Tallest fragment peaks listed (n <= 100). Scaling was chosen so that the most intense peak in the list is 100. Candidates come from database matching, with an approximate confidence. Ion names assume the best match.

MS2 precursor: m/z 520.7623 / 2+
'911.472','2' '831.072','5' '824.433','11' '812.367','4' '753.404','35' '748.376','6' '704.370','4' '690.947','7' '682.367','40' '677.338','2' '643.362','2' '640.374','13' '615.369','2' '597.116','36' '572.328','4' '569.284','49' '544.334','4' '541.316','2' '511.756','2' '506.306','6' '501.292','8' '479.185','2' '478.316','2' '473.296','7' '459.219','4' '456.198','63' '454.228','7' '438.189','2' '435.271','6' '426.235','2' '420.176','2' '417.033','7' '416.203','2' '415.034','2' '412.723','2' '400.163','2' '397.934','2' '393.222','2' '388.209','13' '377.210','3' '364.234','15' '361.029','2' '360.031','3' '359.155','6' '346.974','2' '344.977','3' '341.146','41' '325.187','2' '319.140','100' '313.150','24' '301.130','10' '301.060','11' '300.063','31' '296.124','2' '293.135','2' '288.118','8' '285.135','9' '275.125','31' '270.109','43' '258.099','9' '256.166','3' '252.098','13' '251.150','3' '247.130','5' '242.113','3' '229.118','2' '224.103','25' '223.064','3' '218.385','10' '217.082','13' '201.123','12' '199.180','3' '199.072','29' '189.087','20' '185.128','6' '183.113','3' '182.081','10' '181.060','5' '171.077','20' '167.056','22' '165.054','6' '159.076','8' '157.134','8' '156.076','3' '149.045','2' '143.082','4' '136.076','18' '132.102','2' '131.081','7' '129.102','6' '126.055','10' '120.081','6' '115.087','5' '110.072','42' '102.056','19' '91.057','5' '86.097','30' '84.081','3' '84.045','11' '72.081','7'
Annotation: 84.05: E-H2O immonium, 86.10: L/I immonium, 102.06: a1+, 110.07: H immonium, 115.09: int AA-CO, 131.08: int SA-CO, 136.08: Y immonium, 143.08: int AA, 157.13: int AL-CO, 159.08: int SA, 182.08: y1+, 185.13: int AL, 189.09: a2+, 199.07: b2-H2O+, 217.08: b2+, 247.13: int HH-CO, 251.15: int IH, 256.17: int AAL, 270.11: b3-H2O+, 275.13: int HH, 288.12: b3+, 301.13: y2-H2O+, 319.14: y2+, 341.15: b4-H2O+, 359.16: b4+, 364.23: int LIH, 377.21: y6++, 388.21: int IHH, 412.72: y7++, 435.27: int ALIH, 438.19: y3-H2O+, 454.23: b5-H2O+, 456.20: y3+, 501.29: int LIHH, 511.76: precursor-H2O++, 569.28: y4+, 682.37: y5+, 704.37: b7-H2O+, 753.40: y6+, 824.43: y7+, 911.47: y8+
Hits:
  ESAALIHHY: 99%
Calculated mass: 1039.5087 Da
Mass error: +1.3 ppm

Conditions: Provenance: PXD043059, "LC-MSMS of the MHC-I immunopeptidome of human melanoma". Sample: Homo sapiens. Conditions of this sample: extract: MHC class I immunoprecipitated peptides. Protease: none. Instrument: orbitrap.